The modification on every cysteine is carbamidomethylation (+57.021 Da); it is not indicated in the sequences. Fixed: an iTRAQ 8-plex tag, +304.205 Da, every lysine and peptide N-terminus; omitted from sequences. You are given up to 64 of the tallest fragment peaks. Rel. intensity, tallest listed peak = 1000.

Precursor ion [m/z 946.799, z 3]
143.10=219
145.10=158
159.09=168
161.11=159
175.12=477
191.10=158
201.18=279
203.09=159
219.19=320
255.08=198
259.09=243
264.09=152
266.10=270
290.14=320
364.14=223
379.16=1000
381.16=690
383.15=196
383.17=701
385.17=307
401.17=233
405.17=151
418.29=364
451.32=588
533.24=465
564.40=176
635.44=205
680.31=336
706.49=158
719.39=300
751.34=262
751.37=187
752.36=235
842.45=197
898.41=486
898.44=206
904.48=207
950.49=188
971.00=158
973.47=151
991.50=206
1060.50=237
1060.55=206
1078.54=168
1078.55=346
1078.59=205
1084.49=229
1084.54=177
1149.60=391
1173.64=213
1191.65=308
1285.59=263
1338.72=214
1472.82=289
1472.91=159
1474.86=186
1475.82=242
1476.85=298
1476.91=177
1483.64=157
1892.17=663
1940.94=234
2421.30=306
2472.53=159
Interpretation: LGEDQGSSLFTNSNWFAFQDDR - confident
Mods: only the fixed ones | Formula: C118[13C]7H180N33[15N]O42 | Theoretical neutral mass: 2837.3200 Da | Precursor neutral mass: 2837.375 Da
Ion assignments: [(898.41, "y7"), (175.12, "y1"), (533.24, "y4"), (418.29, "b1"), (680.31, "y5"), (290.14, "y2"), (719.39, "b4"), (1285.59, "y10"), (751.34, "y6"), (1060.50, "b8-H2O"), (1940.94, "b15"), (1084.49, "y8"), (904.48, "b6"), (991.50, "b7"), (1078.54, "b8"), (203.09, "y3++"), (1483.64, "y12-NH3"), (405.17, "y3")]

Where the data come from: Species sampled: Arachis hypogaea. The sample: run type: fraction series; material: shell; extract: high-pH reversed-phase peptide fraction; itraq channels: mixed treatment conditions. Proteins were proteolysed with trypsin. Instrument | TripleTOF 5600.